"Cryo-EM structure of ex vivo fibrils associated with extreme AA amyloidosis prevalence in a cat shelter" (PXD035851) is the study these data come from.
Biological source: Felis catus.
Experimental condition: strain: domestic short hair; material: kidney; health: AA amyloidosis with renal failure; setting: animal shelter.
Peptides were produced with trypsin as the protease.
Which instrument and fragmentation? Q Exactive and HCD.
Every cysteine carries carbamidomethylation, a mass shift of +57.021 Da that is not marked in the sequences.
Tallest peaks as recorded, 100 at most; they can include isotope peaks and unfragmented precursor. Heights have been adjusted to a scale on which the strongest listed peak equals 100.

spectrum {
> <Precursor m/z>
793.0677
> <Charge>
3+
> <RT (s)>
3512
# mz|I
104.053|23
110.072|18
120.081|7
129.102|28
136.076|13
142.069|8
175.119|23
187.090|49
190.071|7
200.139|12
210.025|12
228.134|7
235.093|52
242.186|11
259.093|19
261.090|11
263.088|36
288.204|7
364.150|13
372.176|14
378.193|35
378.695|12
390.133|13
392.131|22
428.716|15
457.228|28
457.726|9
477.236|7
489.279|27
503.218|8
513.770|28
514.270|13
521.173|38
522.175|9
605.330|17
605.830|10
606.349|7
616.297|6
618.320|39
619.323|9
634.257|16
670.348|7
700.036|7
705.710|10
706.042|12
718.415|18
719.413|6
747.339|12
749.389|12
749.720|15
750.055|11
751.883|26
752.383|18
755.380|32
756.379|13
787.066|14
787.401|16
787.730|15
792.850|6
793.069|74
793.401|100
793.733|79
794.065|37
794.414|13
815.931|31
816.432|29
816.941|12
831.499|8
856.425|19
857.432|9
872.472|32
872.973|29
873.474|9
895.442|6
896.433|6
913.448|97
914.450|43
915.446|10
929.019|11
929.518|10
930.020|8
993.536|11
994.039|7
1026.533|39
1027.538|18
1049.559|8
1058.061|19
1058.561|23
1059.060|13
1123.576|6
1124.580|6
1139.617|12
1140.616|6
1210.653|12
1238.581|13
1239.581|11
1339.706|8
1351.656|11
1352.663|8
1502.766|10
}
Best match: MMEEILKYEALIGTHESNIR
Probability: 99%
Close rivals: n/a
Modified residues: none; Elemental formula: C103H169N27O33S2; Calculated mass: 2376.1818 Da; Precursor error: -0.2 ppm; Share of listed intensity explained: 87%; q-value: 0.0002; Protein: Fibrinogen C-terminal domain-containing protein (FGG, A0ABI7YZQ5); Residues: 115-134; Taxon: Felis catus; Neutral mass: 2376.181 Da
Identified fragments: M immonium = 104.053; H immonium = 110.072; Y immonium = 136.076; y1 = 175.119; internal NI-28 = 200.139; internal NI = 228.134; a2 = 235.093; internal LK = 242.186; internal EE = 259.093; internal ME = 261.090; b2 = 263.088; y2 = 288.204; internal YEA = 364.150; internal EEI = 372.176; y6(2+) = 378.193; y6(2+) isotope = 378.695; internal MEE = 390.133; b3 = 392.131; y7(2+) = 428.716; y8(2+) = 457.228; y8(2+) isotope = 457.726; internal YEAL = 477.236; y4 = 489.279; internal MEEI = 503.218; y9(2+) = 513.770; y9(2+) isotope = 514.270; b4 = 521.173; b4 isotope = 522.175; y5 = 618.320; y5 isotope = 619.323; b5 = 634.257; y12(2+) = 670.348; y18(3+) = 705.710; y18(3+) isotope = 706.042; b6 = 747.339; y19(3+) = 749.389; y19(3+) isotope = 749.720; y19(3+) 2nd isotope = 750.055; y13(2+) = 751.883; y13(2+) isotope = 752.383; y6 = 755.380; y6 isotope = 756.379; p-18(3+) = 787.066; p-18(3+) isotope = 787.401; p-18(3+) 2nd isotope = 787.730; p(3+) = 793.069; p(3+) isotope = 793.401; p(3+) 2nd isotope = 793.733; p(3+) 3rd isotope = 794.065; y14(2+) = 815.931; y14(2+) isotope = 816.432; y7 = 856.425; y7 isotope = 857.432; y15(2+) = 872.472; y15(2+) isotope = 872.973; y15(2+) 2nd isotope = 873.474; y8-18 = 895.442; y8 = 913.448; y8 isotope = 914.450; y8 2nd isotope = 915.446; y16(2+) = 929.019; y16(2+) isotope = 929.518; y16(2+) 2nd isotope = 930.020; y17(2+) = 993.536; y17(2+) isotope = 994.039; y9 = 1026.533; y9 isotope = 1027.538; y18(2+) = 1058.061; y18(2+) isotope = 1058.561; y18(2+) 2nd isotope = 1059.060; y19(2+) = 1123.576; y10 = 1139.617; y10 isotope = 1140.616; y11 = 1210.653; b10 = 1238.581; b10 isotope = 1239.581; y12 = 1339.706; b11 = 1351.656; b11 isotope = 1352.663; y13 = 1502.766